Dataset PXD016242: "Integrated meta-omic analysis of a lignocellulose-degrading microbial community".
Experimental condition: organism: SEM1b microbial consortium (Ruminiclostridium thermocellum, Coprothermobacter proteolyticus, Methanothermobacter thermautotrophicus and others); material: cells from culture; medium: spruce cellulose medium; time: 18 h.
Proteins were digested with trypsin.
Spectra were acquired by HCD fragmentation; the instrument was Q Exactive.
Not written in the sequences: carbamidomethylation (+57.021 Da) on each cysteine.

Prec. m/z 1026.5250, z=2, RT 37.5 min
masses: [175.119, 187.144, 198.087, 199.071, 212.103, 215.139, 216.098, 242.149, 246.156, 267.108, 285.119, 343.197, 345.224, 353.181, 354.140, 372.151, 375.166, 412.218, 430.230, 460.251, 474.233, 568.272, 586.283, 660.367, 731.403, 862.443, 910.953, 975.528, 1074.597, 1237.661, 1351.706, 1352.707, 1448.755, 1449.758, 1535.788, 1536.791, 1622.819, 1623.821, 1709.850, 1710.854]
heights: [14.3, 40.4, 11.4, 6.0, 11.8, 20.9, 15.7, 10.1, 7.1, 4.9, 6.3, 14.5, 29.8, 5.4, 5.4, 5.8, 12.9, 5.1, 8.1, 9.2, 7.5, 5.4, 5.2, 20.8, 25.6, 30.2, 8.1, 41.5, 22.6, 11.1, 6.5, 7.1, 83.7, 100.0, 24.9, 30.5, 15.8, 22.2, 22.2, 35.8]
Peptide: TLQSSSPNYVLMASLDVAR
Confidence: 0.99
Alternative assignments: none
PTMs: none
Monoisotopic mass: 2051.0357 Da
Error: -0.1 ppm
Backbone bonds with an ion: 16 of 18
From protein: Arginine decarboxylase (COPRO5265_0657, B5Y8A8)
Organism: Coprothermobacter proteolyticus
Order not shown by the fragments: T1-L2, S14-L15
Assignments:
* 175.119 = y(1)
* 246.156 = y(2)
* 345.224 = y(3)
* 460.251 = y(4)
* 660.367 = y(6)
* 731.403 = y(7)
* 862.443 = y(8)
* 975.528 = y(9)
* 1074.597 = y(10)
* 1237.661 = y(11)
* 1351.706 = y(12)
* 1448.755 = y(13)
* 1535.788 = y(14)
* 1622.819 = y(15)
* 1709.850 = y(16)
* 215.139 = b(2)
* 343.197 = b(3)
* 430.230 = b(4)
* 910.953 = y(17)-NH3²⁺
* 412.218 = b(4)-H2O
* 586.283 = b(6)-H2O
* 187.144 = a(2)
* 198.087 = internal QS-H2O
* 212.103 = internal PN
* 216.098 = internal QS
* 242.149 = internal LQ
* 375.166 = internal PNY
* 474.233 = internal PNYV
* 1352.707 = y(12)+i
* 1449.758 = y(13)+i
* 1536.791 = y(14)+i
* 1623.821 = y(15)+i
* 1710.854 = y(16)+i